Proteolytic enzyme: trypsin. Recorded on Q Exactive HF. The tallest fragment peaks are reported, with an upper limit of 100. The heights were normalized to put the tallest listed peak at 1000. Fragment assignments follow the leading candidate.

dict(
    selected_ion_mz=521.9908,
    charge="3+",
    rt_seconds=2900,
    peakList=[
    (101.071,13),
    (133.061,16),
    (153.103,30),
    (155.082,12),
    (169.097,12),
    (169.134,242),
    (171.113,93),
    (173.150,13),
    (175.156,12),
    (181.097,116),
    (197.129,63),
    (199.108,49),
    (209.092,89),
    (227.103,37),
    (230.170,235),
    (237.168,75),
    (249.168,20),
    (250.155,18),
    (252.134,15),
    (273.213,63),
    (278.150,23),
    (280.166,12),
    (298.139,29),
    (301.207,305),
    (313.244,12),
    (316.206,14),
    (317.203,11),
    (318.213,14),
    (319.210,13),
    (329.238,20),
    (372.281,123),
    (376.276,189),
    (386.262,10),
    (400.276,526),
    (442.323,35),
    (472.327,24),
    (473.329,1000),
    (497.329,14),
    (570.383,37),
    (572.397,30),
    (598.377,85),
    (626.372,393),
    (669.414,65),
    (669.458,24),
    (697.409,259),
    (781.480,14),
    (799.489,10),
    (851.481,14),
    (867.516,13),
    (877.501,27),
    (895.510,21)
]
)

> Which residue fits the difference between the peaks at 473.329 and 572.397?
Peak-to-peak difference 99.068; matches valine (V), residue mass 99.068.

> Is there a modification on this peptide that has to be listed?
Yes, namely a TMT 6/10/11-plex tag on the N-terminus and a TMT 6/10/11-plex tag on K11.

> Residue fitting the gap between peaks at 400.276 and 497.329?
The interval measures 97.053 and matches proline (P), residue mass 97.053.

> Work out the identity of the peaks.
376.276 is y1 +K(+229.16); 473.329 is y2 +P; 237.168 is y2++; 572.397 is y3 +V; 301.207 is b1 +(+229.16)-A; 400.276 is b2 +V; 497.329 is b3 +P; 626.372 is b4 +E; 697.409 is b5 +A; 895.510 is b7 +PT; 877.501 is b7-H2O; 273.213 is a1; 372.281 is a2; 598.377 is a4; 669.414 is a5; 867.516 is a7; 169.097 is int AP; 169.134 is int VP-CO; 171.113 is int PT-CO; 181.097 is int PT-H2O; 197.129 is int VP; 199.108 is int PT; 209.092 is int PE-H2O; 227.103 is int PE; 298.139 is int PEA; 230.170 is cleaved tag

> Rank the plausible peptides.
(+229.16)-AVPEAPTPVPK(+229.16) (99%)

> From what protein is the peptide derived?
Titin (Ttn, A2ASS6), residues 11211 to 11221.

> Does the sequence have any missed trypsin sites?
None present.